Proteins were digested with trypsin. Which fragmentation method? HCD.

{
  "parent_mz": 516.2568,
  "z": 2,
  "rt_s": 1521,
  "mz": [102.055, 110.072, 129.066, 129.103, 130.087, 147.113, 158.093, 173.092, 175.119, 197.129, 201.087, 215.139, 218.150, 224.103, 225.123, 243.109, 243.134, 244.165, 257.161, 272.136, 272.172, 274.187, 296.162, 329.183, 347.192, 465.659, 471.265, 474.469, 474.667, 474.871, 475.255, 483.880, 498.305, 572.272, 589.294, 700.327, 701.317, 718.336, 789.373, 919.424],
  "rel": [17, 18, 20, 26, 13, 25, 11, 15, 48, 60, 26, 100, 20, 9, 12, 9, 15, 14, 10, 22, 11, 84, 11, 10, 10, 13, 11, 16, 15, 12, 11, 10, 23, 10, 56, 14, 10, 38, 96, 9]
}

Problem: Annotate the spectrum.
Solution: y1 147.11, y2 218.15, y3 347.19, y4 475.26, y5 589.29, y6 718.34, y7 789.37, b2 243.13, y1-H2O 129.10, y1-NH3 130.09, y3-H2O 329.18, y5-NH3 572.27, y6-H2O 700.33, y6-NH3 701.32, b2-H2O 225.12, b3-H2O 296.16, a1 102.06, a2 215.14, internal-AE-CO 173.09, internal-AE 201.09, internal-NQ 243.11

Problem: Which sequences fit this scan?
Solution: EIAENQEAK (99%)

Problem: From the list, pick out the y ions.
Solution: y1, y2, y3, y4, y5, y6 and y7.

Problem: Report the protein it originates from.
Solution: Apoptosis-stimulating of p53 protein 2 (TP53BP2, Q13625), residues 181 to 189.